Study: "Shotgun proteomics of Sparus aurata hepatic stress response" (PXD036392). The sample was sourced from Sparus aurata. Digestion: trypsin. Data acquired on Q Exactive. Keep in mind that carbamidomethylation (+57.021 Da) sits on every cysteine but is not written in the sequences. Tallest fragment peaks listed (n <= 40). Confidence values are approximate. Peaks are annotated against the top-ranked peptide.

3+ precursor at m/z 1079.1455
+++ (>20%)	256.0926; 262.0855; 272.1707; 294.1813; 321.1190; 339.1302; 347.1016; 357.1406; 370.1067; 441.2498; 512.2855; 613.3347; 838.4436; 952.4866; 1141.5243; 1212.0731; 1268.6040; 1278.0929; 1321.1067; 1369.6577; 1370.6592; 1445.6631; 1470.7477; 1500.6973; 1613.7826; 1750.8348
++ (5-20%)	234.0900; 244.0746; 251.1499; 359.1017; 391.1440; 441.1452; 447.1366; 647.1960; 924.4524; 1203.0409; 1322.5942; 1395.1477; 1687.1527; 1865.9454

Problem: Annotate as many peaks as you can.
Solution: 234.09 (CT-CO internal), 244.07 (CT-H2O internal), 251.15 (LH internal), 262.09 (CT internal), 294.18 (y2), 347.10 (b3), 441.25 (y3), 447.14 (SDED internal), 512.29 (y4), 613.33 (y5), 838.44 (y7), 952.49 (y8), 1212.07 (y21 2+), 1268.60 (y11), 1321.11 (y23 2+), 1369.66 (y12), 1500.70 (y13), 1613.78 (y14), 1750.83 (y15)

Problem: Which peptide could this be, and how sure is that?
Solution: ADCTFSMSDEDLLHLMTGQMNPQTAFFK 99%

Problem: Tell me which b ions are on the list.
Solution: b3.

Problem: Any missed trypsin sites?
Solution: None.

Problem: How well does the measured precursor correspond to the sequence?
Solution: Theoretical m/z 1079.1450; mass error +0.5 ppm.